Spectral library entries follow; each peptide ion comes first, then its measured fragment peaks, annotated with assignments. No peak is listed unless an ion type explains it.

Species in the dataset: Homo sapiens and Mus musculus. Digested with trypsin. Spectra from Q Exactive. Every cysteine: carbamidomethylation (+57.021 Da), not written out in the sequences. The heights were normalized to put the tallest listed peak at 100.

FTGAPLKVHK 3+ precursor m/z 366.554
84.0812 16 imm. K-NH3
86.0968 5 imm. L/I
101.0712 5 GA-CO internal
101.1076 2 imm. K
110.0713 3 imm. H
120.0808 100 imm. F
129.0658 3 GA internal
129.1022 17 y1-H2O
130.0861 5 y1-NH3
131.0812 1 TG-CO internal
147.1126 8 y1
159.0763 16 TG internal
169.0971 1 AP internal
183.1493 6 PL-CO internal
211.1436 3 PL internal
221.1282 10 a2
230.1131 5 TGA internal
237.1334 2 VH internal
249.1223 2 b2
266.1606 4 y2-H2O
284.1710 5 y2
339.2374 3 PLK internal
361.2390 23 y6^2
383.2401 3 y3
396.7569 3 y7^2
425.2698 4 y8^2
438.3082 2 PLKV internal
466.7873 3 y9-H2O^2
475.7931 5 y9^2
493.3229 2 y4-H2O
511.3351 5 y4
575.3667 3 PLKVH internal
624.4193 4 y5
721.4714 11 y6
Probability: 0.99

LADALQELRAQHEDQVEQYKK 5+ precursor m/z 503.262
185.1284 64 b2
275.2060 26 y2
300.1550 46 b3
438.2689 22 y3
634.3241 32 y15^3
634.6529 48 y15^3+i
652.3217 31 y10^2
677.0087 88 y16^3
695.3695 42 y5
714.6995 100 y17^3
738.3811 49 b13^2
776.7219 48 y19^3
950.9772 23 y15^2
1006.5017 29 y16-NH3^2
1037.5192 36 y8
1166.5730 24 y9
Probability: 0.99

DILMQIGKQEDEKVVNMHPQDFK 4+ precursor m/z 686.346
201.1230 100 a2
229.1178 51 b2
260.1061 16 MQ internal
294.1806 59 y2
341.1459 11 PQD internal
342.2008 27 b3
373.1890 13 LMQ internal
601.2993 10 b5
634.3172 46 y5
677.0020 9 y17^3
697.3517 7 b6-NH3
714.6963 12 y18^3
736.3766 9 y12^2
771.3775 9 y6
801.0594 17 y20^3
817.0679 9 b21^3
838.7556 17 y21^3
1014.9976 15 y17^2
1016.4694 12 y8
1071.5328 7 y18^2
1115.5280 15 y9
1214.5972 10 y10
Probability: 0.99

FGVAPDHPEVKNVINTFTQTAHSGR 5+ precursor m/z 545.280
205.0968 95 b2
214.1185 16 NV internal
216.0970 19 NT internal
228.1337 27 IN internal
228.6186 24 y4^2
230.1131 14 TQ internal
304.1649 36 b3
319.1714 48 y3
350.1438 30 PDH internal
421.1807 18 APDH internal
429.2144 25 y8^2
456.2302 78 y4
502.7478 36 y9^2
527.2675 60 y5
553.2702 27 y10^2
601.2935 31 y11-H2O^2
610.2931 77 y11^2
628.3148 79 y6
657.8358 12 y12-H2O^2
666.8362 35 y12^2
667.0128 18 y18^3
675.3091 19 PDHPEV internal
756.3738 53 y7
773.3883 14 y14^2
783.3958 21 y21^3
783.7296 35 y21^3+i
807.0748 14 y22^3
857.4205 100 y8
1000.0159 17 y18^2
1004.4895 43 y9
1105.5363 19 y10
1219.5804 30 y11
Probability: 0.99

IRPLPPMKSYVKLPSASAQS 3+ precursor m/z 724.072
175.1184 62 b3-H2O^2
216.0969 66 y2-H2O
217.0817 75 y2-NH3
234.1081 28 y2
253.1656 51 b2-NH3
270.1915 31 b2
289.1940 41 b5^2
337.7199 25 b6^2
343.1598 26 PSAS internal
480.3305 100 b4
510.8055 25 b9^2
753.4531 31 b13-H2O^2
762.4572 59 b13^2
777.4793 24 a7
805.4781 89 b7
890.0140 34 b16^2
933.5455 55 b17^2
969.0578 65 b18^2
Probability: 0.99